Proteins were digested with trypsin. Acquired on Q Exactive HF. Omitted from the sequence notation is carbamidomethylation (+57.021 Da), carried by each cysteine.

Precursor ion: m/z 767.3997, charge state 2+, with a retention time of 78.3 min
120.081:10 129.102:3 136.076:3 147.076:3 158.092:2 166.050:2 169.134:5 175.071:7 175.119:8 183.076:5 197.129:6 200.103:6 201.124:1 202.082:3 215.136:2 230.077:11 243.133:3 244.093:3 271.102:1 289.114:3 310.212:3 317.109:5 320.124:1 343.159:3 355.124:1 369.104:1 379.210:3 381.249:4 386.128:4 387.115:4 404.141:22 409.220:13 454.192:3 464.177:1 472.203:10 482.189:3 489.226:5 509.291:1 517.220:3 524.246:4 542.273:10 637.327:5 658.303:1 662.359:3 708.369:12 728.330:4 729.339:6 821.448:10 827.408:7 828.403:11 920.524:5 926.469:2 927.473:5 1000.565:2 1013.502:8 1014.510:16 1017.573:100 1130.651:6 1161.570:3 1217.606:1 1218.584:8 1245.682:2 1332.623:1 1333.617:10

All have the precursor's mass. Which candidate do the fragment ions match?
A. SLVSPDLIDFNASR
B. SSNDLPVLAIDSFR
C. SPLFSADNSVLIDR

B fits best.

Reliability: 0.99
Fragment matches: 1017.57 [y9], 404.14 [b4], 409.22 [y3], 708.37 [y6], 230.08 [int. ND], 120.08 [imm F], 821.45 [y7], 175.12 [y1], 175.07 [b2], 197.13 [int. PV], 1130.65 [y10], 489.23 [a5], 169.13 [int. PV-28], 317.11 [int. SND], 920.52 [y8], 637.33 [y5], 386.13 [b4-18], 381.25 [int. PVLA], 524.25 [y4], 387.12 [b4-17], 517.22 [b5], 289.11 [b3], 343.16 [int. NDL], 147.08 [a2], 202.08 [int. SN], 310.21 [int. LPV], 1245.68 [y11], 158.09 [y1-17], 271.10 [b3-18], 509.29 [y9^2+]